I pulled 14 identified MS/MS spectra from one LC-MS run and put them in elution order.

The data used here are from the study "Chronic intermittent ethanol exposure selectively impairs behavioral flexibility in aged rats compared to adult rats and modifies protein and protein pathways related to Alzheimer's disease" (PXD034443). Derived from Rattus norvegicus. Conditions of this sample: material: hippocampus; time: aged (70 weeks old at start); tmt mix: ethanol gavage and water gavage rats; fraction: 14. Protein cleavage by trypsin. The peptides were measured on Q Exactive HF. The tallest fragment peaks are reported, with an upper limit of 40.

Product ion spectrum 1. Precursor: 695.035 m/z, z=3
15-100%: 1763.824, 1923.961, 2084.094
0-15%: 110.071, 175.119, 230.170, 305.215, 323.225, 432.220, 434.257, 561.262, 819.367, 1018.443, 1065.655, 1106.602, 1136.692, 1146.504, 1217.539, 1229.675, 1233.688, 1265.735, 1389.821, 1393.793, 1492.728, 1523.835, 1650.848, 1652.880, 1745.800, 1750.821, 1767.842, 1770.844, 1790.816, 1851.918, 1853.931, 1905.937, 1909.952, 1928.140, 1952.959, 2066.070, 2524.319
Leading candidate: (+304.21)-EK(+304.21)AQAEQEEQER (confidence 90%)
Source protein: MAP7 domain-containing protein 1 (Map7d1, A0A8I5ZM56)
Protein positions: 669-680
Organism: Rattus norvegicus
Assignments: y1 (175.119) | y3 (432.220) | y4 (561.262) | y8 (1018.443) | y9 (1146.504) | y10 (1217.539) | b1 (434.257) | b4 (1065.655) | b5 (1136.692) | b6 (1265.735) | b7 (1393.793) | cleaved tag (305.215)

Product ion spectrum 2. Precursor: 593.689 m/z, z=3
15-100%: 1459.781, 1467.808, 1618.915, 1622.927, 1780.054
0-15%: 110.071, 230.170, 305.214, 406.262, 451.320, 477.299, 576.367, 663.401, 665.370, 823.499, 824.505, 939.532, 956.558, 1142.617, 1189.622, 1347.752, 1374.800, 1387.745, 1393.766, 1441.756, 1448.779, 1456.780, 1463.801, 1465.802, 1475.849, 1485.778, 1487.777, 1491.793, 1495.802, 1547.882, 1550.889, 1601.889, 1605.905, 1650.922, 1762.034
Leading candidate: (+304.21)-TAVSHRPGAFK(+304.21) (confidence 90%)
Source protein: Myeloid-derived growth factor (Mydgf, A0A8I5ZTQ0)
Protein positions: 139-149
Organism: Rattus norvegicus
Assignments: y1 (451.320) | y5 (823.499) | b1 (406.262) | b2 (477.299) | b3 (576.367) | b4 (663.401) | b6 (956.558) | b6-NH3 (939.532) | imm. H (110.071) | cleaved tag (305.214)

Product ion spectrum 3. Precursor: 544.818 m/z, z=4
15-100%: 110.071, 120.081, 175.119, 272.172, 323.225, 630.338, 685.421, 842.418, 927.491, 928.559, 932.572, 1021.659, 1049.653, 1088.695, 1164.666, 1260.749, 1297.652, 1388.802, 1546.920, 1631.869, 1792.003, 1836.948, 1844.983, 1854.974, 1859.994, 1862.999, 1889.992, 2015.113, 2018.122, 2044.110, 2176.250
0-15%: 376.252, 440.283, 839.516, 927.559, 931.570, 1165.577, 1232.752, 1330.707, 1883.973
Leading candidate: (+304.21)-AVSK(+304.21)PSRPDMNPIR (confidence 90%)
Source protein: Cap-specific mRNA (nucleoside-2'-O-)-methyltransferase 1 (Cmtr1, Q5U2Z5)
Protein positions: 688-701
Organism: Rattus norvegicus
Assignments: y1 (175.119) | y5 (630.338) | y7 (842.418) | b1 (376.252) | b9 (1546.920) | b11 (1792.003) | y10-NH3 (1165.577) | p (2176.250)

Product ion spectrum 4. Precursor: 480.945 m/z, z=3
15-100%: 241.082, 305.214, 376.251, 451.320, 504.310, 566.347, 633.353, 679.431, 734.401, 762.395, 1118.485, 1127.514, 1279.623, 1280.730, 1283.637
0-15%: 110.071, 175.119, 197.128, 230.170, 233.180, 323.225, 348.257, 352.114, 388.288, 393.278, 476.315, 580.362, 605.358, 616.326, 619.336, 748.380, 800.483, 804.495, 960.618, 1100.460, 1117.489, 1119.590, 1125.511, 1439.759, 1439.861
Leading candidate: (+304.21)-AQEELDK(+304.21) (confidence 99%)
Source protein: Brain-enriched guanylate kinase-associated protein (Begain, O88881)
Protein positions: 65-71
Organism: Rattus norvegicus
Assignments: y1 (451.320) | y2 (566.347) | y3 (679.431) | b1 (376.251) | b2 (504.310) | b3 (633.353) | b4 (762.395) | b3-NH3 (616.326) | a1 (348.257) | a2 (476.315) | a3 (605.358) | a4 (734.401) | cleaved tag (305.214)

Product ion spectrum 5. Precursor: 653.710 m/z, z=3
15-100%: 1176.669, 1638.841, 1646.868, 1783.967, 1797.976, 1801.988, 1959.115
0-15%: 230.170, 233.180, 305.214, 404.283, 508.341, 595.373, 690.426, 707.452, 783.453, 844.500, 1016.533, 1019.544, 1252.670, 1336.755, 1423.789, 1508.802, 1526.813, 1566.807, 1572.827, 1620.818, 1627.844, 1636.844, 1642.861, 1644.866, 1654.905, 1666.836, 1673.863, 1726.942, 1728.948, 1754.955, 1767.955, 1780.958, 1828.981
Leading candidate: (+304.21)-VFRPGLSDSTSGK(+304.21) (confidence 90%)
Source protein: Heat shock 70 kDa protein 13 (Hspa13, O35162)
Protein positions: 344-356
Organism: Rattus norvegicus
Assignments: y2 (508.341) | y3 (595.373) | y5 (783.453) | y10 (1252.670) | b1 (404.283) | b3 (707.452) | b8 (1176.669) | b12 (1508.802) | b3-NH3 (690.426) | b5-NH3 (844.500) | p (1959.115) | cleaved tag (305.214)

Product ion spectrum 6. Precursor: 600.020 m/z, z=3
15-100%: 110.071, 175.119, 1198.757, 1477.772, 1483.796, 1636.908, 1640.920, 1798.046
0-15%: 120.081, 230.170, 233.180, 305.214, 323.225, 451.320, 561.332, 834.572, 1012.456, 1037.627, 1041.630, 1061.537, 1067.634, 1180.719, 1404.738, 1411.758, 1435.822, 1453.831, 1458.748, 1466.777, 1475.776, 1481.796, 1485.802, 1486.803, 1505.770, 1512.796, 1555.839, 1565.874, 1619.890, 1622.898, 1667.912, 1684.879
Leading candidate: (+304.21)-K(+304.21)NESLWSVAR (confidence 90%)
Source protein: Glycerol-3-phosphate acyltransferase 1, mitochondrial (Gpam, P97564)
Protein positions: 374-383
Organism: Rattus norvegicus
Assignments: y1 (175.119) | y9 (1061.537) | b4 (1067.634) | b5 (1180.719) | b7 (1453.831) | b7-H2O (1435.822) | p (1798.046) | cleaved tag (305.214)

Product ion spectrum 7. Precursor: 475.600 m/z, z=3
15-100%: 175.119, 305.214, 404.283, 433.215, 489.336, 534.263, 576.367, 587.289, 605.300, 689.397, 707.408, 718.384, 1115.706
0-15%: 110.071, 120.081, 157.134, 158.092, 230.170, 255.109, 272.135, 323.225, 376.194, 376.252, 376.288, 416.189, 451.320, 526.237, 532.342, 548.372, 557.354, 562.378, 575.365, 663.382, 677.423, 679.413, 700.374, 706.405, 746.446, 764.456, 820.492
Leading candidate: (+304.21)-VATMLATGSNR (confidence 99%)
Source protein: Growth hormone-inducible transmembrane protein (Ghitm, Q5XIA8)
Protein positions: 334-344
Organism: Rattus norvegicus
Assignments: y1 (175.119) | y3 (376.194) | y4 (433.215) | y5 (534.263) | y6 (605.300) | y7 (718.384) | b1 (404.283) | b3 (576.367) | b4 (707.408) | b5 (820.492) | y1-NH3 (158.092) | y2-NH3 (272.135) | y4-NH3 (416.189) | y6-H2O (587.289) | y7-H2O (700.374) | b4-H2O (689.397) | a1 (376.288) | a3 (548.372) | a4 (679.413) | cleaved tag (305.214)

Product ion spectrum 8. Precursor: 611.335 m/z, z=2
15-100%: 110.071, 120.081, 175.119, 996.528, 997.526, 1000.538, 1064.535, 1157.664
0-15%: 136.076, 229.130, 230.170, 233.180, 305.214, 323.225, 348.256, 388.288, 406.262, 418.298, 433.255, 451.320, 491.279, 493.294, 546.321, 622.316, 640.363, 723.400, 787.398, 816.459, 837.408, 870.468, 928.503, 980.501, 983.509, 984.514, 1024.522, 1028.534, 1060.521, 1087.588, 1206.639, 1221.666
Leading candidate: (+304.21)-TSFM(+15.99)FLR (confidence 85%)
Source protein: [Pyruvate dehydrogenase (acetyl-transferring)] kinase isozyme 1, mitochondrial (Pdk1, Q63065)
Protein positions: 74-80
Organism: Rattus norvegicus
Assignments: y1 (175.119) | b1 (406.262) | b2 (493.294) | b3 (640.363) | b4 (787.398) | b4-CH4SO (723.400) | b5-CH4SO (870.468) | p (1221.666) | imm. F (120.081) | cleaved tag (305.214)

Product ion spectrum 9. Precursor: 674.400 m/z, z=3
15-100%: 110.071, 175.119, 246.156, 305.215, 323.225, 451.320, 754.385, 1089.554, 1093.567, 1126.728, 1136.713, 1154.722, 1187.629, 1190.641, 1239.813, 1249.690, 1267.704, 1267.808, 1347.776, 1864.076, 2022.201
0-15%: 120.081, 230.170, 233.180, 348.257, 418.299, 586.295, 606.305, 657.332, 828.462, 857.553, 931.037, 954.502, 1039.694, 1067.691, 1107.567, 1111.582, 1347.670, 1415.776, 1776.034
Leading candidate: (+304.21)-RVPLSPLSLPAGPADAR (confidence 99%)
Source protein: CREB-regulated transcription coactivator 2 (Crtc2, Q3LRZ1)
Protein positions: 429-445
Organism: Rattus norvegicus
Assignments: y1 (175.119) | y2 (246.156) | y6 (586.295) | y7 (657.332) | y8 (754.385) | y10 (954.502) | b5 (857.553) | b7 (1067.691) | b8 (1154.722) | b9 (1267.808) | b15 (1776.034) | b8-H2O (1136.713) | a7 (1039.694) | a8 (1126.728) | a9 (1239.813) | cleaved tag (305.215)

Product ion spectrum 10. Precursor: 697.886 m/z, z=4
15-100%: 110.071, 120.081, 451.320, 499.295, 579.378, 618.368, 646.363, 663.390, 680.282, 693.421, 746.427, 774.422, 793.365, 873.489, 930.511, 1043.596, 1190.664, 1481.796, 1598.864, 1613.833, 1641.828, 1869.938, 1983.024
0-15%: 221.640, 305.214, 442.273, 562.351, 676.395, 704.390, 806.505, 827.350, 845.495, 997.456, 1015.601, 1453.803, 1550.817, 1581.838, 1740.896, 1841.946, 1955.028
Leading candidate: (+304.21)-HGFQVGLFPGHC(+57.02)VELINQK(+304.21) (confidence 99%)
Source protein: Rho GTPase activating protein 32 (Arhgap32, A0ABK0LN08)
Protein positions: 329-347
Organism: Rattus norvegicus
Assignments: y1 (451.320) | y2 (579.378) | y3 (693.421) | y4 (806.505) | y11 (1598.864) | b1 (442.273) | b1²⁺ (221.640) | b2 (499.295) | b3 (646.363) | b4 (774.422) | b5 (873.489) | b6 (930.511) | b7 (1043.596) | b8 (1190.664) | b11 (1481.796) | b12 (1641.828) | b13 (1740.896) | b14 (1869.938) | b15 (1983.024) | y2-NH3 (562.351) | y3-NH3 (676.395) | y11-NH3 (1581.838) | a3 (618.368) | a4 (746.427) | a5 (845.495) | a7 (1015.601) | a11 (1453.803) | a12 (1613.833) | a14 (1841.946) | a15 (1955.028) | PGHC(+57.02)VE internal (680.282) | imm. H (110.071) | imm. F (120.081) | cleaved tag (305.214)

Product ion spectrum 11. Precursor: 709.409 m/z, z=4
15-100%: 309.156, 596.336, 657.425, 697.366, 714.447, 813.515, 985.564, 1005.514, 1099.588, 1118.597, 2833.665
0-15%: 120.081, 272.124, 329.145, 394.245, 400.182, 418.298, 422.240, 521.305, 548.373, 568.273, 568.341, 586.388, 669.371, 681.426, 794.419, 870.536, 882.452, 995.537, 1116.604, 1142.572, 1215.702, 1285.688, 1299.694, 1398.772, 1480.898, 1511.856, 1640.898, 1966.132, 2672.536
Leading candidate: (+304.21)-IDFSDIM(+15.99)VLGDINTK(+304.21)PK(+304.21) (confidence 90%)
Assignments: y2 (548.373) | y8 (1480.898) | b1 (418.298) | b5 (882.452) | b6 (995.537) | b7 (1142.572) | imm. F (120.081)

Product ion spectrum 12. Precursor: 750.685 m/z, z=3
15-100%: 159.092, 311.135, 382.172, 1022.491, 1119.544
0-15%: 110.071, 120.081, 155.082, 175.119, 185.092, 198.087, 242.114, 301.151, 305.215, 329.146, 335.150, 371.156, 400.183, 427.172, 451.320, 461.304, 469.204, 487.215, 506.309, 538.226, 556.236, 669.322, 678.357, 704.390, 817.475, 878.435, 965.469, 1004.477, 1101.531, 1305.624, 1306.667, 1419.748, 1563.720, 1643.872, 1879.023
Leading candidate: (+42.01)-AAGSASSLGGGSWPGSEAGDFLAR (confidence 99%)
Source protein: 40-kDa huntingtin-associated protein (F8a1, M0RDU0)
Protein positions: 2-25
Organism: Rattus norvegicus
Assignments: y1 (175.119) | y4 (506.309) | y6 (678.357) | y8 (878.435) | y9 (965.469) | y10 (1022.491) | y11 (1119.544) | y12 (1305.624) | y16 (1563.720) | b2 (185.092) | b3 (242.114) | b4 (329.146) | b5 (400.183) | b6 (487.215) | y10-H2O (1004.477) | y11-H2O (1101.531) | b4-H2O (311.135) | b5-H2O (382.172) | b6-H2O (469.204) | b7-H2O (556.236) | b8-H2O (669.322) | a4 (301.151) | PG internal (155.082) | PGSE internal (371.156) | imm. F (120.081) | imm. W (159.092)

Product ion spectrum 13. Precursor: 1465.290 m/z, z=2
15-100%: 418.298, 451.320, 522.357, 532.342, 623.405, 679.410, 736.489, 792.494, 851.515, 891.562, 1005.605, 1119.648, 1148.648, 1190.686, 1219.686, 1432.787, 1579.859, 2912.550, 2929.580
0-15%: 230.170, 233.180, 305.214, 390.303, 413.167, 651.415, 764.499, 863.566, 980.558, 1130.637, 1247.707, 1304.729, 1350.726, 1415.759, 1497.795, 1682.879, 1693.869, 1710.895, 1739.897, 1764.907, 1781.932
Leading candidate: (+304.21)-INFLVNNAGGQFMAPAEDITAK(+304.21) (confidence 99%)
Source protein: Peroxisomal trans-2-enoyl-CoA reductase (Pecr, Q9WVK3)
Protein positions: 101-122
Organism: Rattus norvegicus
Assignments: y1 (451.320) | y2 (522.357) | y3 (623.405) | y4 (736.489) | y5 (851.515) | y6 (980.558) | y8 (1148.648) | y9 (1219.686) | y10 (1350.726) | y11 (1497.795) | y13 (1682.879) | y14 (1739.897) | b1 (418.298) | b2 (532.342) | b3 (679.410) | b4 (792.494) | b5 (891.562) | b6 (1005.605) | b7 (1119.648) | b8 (1190.686) | b9 (1247.707) | b10 (1304.729) | b11 (1432.787) | b12 (1579.859) | b13 (1710.895) | b14 (1781.932) | y8-H2O (1130.637) | b11-NH3 (1415.759) | b13-NH3 (1693.869) | b14-NH3 (1764.907) | a1 (390.303) | a3 (651.415) | a4 (764.499) | a5 (863.566) | p (2929.580) | PAED internal (413.167) | cleaved tag (305.214)

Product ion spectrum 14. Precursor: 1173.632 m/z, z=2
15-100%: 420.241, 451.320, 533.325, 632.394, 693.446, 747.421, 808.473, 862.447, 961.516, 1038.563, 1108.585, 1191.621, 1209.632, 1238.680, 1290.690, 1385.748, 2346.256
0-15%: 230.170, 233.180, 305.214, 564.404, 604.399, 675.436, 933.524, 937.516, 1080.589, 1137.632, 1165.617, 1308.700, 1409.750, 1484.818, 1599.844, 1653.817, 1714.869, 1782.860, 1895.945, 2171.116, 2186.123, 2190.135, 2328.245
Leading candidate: (+304.21)-DLVDDVFTVTEDEIK(+304.21) (confidence 99%)
Source protein: Serine racemase (Srr, Q76EQ0)
Protein positions: 254-268
Organism: Rattus norvegicus
Assignments: y1 (451.320) | y2 (564.404) | y3 (693.446) | y4 (808.473) | y5 (937.516) | y6 (1038.563) | y7 (1137.632) | y8 (1238.680) | y9 (1385.748) | y10 (1484.818) | y11 (1599.844) | y12 (1714.869) | b1 (420.241) | b2 (533.325) | b3 (632.394) | b4 (747.421) | b5 (862.447) | b6 (961.516) | b7 (1108.585) | b8 (1209.632) | b9 (1308.700) | b10 (1409.750) | b12 (1653.817) | b13 (1782.860) | b14 (1895.945) | y3-H2O (675.436) | b8-H2O (1191.621) | b9-H2O (1290.690) | a3 (604.399) | a6 (933.524) | a7 (1080.589) | p (2346.256) | cleaved tag (305.214)